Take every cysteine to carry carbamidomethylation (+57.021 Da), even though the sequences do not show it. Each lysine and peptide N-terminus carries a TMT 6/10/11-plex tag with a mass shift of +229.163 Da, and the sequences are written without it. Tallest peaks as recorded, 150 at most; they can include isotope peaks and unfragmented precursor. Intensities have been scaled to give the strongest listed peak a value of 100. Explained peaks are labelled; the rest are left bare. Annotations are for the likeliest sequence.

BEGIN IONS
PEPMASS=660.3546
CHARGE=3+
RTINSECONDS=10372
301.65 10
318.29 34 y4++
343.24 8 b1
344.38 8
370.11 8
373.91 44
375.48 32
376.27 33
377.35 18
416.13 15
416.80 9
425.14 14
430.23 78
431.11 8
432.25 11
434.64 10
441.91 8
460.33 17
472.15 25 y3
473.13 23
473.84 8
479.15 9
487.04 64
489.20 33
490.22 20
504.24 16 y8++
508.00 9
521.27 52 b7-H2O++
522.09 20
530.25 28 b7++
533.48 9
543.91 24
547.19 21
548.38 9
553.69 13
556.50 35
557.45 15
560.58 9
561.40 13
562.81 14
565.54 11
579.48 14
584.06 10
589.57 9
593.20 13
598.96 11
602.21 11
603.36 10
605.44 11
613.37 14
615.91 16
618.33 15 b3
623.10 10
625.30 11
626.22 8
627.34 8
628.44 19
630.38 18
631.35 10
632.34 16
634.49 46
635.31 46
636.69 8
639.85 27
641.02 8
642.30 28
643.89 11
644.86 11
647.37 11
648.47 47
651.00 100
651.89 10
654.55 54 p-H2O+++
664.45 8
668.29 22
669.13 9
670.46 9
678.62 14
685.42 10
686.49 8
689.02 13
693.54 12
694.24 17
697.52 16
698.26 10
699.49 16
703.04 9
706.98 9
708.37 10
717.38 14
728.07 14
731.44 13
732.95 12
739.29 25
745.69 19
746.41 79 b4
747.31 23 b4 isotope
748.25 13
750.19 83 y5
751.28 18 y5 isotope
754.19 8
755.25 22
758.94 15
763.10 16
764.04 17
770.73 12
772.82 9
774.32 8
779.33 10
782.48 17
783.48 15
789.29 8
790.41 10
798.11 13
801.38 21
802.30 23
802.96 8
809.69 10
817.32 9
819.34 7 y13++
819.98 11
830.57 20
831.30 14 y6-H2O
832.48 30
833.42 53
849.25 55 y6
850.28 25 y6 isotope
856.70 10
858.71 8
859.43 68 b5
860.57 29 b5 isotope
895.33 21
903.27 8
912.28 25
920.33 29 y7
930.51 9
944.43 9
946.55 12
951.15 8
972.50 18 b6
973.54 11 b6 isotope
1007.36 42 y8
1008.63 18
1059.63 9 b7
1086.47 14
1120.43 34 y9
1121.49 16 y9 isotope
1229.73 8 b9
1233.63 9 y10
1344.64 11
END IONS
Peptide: LFQQILSAVDYCHR
Estimated confidence: 90%
Mass error: +6.2 ppm
Backbone bonds with an ion: 10 of 13
Protein match: 5'-AMP-activated protein kinase catalytic subunit alpha-2 (PRKAA2, P54646)
Location: 119-132
Observed mass: 1978.042 Da
Residues whose order the peaks leave open: F2-Q3, C12-R14

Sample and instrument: The sample material stems from Homo sapiens. Protein cleavage by trypsin. The measurements used Orbitrap Fusion as the mass spectrometer and CID for fragmentation. Expect fragment mass errors of up to 0.5 m/z.